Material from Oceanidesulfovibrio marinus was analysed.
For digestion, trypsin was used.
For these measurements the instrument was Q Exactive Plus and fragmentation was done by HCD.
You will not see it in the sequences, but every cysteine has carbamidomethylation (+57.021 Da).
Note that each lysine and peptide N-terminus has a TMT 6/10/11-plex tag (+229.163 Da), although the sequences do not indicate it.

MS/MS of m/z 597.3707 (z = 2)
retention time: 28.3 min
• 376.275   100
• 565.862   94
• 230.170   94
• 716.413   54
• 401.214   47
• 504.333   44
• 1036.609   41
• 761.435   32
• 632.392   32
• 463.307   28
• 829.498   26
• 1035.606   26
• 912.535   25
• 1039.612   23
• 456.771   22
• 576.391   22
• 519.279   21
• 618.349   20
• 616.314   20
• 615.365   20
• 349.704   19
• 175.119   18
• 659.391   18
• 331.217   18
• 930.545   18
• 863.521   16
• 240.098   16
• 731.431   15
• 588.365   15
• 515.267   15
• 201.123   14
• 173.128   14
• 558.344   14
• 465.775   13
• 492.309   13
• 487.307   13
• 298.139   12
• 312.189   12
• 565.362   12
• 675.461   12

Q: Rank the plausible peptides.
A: TGMVISK, probability 99%

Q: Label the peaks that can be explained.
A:
- 376.275: y1 +K
- 463.307: y2 +S
- 576.391: y3 +I
- 675.461: y4 +V
- 863.521: y6 +GM
- 331.217: b1 +T
- 519.279: b3 +GM
- 618.349: b4 +V
- 731.431: b5 +I
- 588.365: prec-H2O++
- 230.170: whole tag

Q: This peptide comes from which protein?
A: ATP-dependent 6-phosphofructokinase (DQK91_12980, A0A6P1ZFX2), residues 390 to 396.

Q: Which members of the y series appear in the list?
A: y1, y2, y3, y4 and y6.